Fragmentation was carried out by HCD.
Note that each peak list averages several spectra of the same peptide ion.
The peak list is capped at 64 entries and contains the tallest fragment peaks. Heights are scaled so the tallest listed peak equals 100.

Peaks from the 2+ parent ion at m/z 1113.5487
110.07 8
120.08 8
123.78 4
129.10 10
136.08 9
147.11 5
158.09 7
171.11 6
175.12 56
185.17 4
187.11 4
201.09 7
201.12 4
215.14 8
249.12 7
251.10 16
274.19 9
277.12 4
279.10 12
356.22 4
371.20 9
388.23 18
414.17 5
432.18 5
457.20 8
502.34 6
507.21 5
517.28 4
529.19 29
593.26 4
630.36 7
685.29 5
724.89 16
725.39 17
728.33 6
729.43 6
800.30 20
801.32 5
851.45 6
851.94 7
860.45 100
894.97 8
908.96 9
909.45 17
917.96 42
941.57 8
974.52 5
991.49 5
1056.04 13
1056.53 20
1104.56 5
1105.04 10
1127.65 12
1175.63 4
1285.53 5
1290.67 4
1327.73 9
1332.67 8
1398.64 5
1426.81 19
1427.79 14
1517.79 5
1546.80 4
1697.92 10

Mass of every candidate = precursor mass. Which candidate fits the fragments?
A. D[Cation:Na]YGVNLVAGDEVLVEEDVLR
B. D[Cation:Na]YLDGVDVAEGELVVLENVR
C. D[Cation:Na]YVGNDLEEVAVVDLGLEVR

(B)

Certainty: 98%
Peak annotations:
136.08  Y immonium
158.09  y1-17
175.12  y1
274.19  y2
371.20  y3-17
388.23  y3
414.17  b3
517.28  y4
529.19  b4
630.36  y5
685.29  b6
729.43  y6
800.30  b7
801.32  b7 M+1
941.57  y8
1104.56  parent-18^2
1105.04  parent-17^2
1127.65  y10
1285.53  b12
1327.73  y12
1398.64  b13
1426.81  y13
1697.92  y16